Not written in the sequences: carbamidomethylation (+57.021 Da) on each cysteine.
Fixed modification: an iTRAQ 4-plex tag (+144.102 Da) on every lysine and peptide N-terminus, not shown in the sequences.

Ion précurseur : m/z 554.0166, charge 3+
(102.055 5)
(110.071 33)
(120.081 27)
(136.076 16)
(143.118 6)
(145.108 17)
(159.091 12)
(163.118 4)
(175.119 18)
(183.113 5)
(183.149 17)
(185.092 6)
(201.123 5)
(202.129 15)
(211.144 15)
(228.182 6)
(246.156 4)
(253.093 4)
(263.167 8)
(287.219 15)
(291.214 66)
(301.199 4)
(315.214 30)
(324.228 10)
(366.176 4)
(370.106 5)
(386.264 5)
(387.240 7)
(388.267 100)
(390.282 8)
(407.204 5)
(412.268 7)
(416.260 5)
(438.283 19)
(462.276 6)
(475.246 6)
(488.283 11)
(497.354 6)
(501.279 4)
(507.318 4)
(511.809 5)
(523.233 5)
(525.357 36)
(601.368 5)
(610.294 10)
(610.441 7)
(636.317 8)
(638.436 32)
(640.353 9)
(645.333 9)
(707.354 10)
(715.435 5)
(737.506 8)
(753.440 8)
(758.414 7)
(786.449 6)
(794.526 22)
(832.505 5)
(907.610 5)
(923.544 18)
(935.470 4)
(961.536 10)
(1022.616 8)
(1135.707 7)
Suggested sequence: GIPILVGLLDHPK - very strong
Chemical formula: C73[13C]6H134N18[15N]2O18
Calculated mass: 1659.0327 Da
Explained intensity: 65%
Cleavages seen: 12 of 12
Observed mass: 1659.028 Da
Annotation:
291.214 → y1
388.267 → y2
263.167 → y3²⁺
640.353 → y4
753.440 → y5
923.544 → y7
462.276 → y7²⁺
1022.616 → y8
511.809 → y8²⁺
202.129 → b1
315.214 → b2
412.268 → b3
525.357 → b4
638.436 → b5
737.506 → b6
794.526 → b7
907.610 → b8
507.318 → y3-H2O
287.219 → a2
497.354 → a4
610.441 → a5
183.149 → int(IP-CO)
211.144 → int(IP)
253.093 → int(DH)
324.228 → int(IPI)
366.176 → int(LDH)
110.071 → immonium H
145.108 → tag ion

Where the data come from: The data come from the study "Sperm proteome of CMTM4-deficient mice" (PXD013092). Sample from Mus musculus. Pooled sperm proteins reduced with DTT, alkylated with iodoacetamide, trypsin digested overnight, iTRAQ labelled; analysed on a Q Exactive. Experimental condition: material: sperm; itraq mix: Cmtm4 knockout and wild type. The enzyme used for digestion was trypsin. Analysis was carried out on Q Exactive.